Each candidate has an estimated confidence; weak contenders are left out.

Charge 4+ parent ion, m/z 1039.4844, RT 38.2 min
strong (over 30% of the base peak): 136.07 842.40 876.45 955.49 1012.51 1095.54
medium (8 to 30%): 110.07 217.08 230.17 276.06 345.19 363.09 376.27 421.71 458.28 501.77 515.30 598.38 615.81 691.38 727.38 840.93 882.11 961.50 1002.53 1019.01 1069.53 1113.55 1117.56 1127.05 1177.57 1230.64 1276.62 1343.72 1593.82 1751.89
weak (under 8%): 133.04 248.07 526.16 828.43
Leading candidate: [TMT6plex]-DLGPDDLGTYSC[Carbamidomethyl]DVTDTDGIASSYLIDEEEM[Oxidation]K[TMT6plex]R, probability 0.90
Molecular formula: C169[13C]8H278N40[15N]2O68S2 | Mass error: -3.7 ppm | Share of listed intensity explained: 67% | Bond coverage: 9 of 32 | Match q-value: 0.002 | Neutral mass: 4153.908 Da
Fragment matches: C(cam) immonium (133.04); Y immonium (136.07); int. TD (217.08); cleaved tag (230.17); int. SC[Carbamidomethyl] (248.07); int. C[Carbamidomethyl]D (276.06); b1 (345.19); int. SC[Carbamidomethyl]D (363.09); b2 (458.28); b3 (515.30); int. YSC[Carbamidomethyl]D (526.16); b5 (727.38); b6 (842.40); b7 (955.49); y6-CH4SO (1002.53); b8 (1012.51); b9-H2O (1095.54); b9 (1113.55); y7-CH4SO (1117.56); y8-CH4SO (1230.64); b10 (1276.62); y9-CH4SO (1343.72); y11-CH4SO (1593.82); y13-CH4SO (1751.89)

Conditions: Protease for the digest: trypsin. Fragmented by HCD.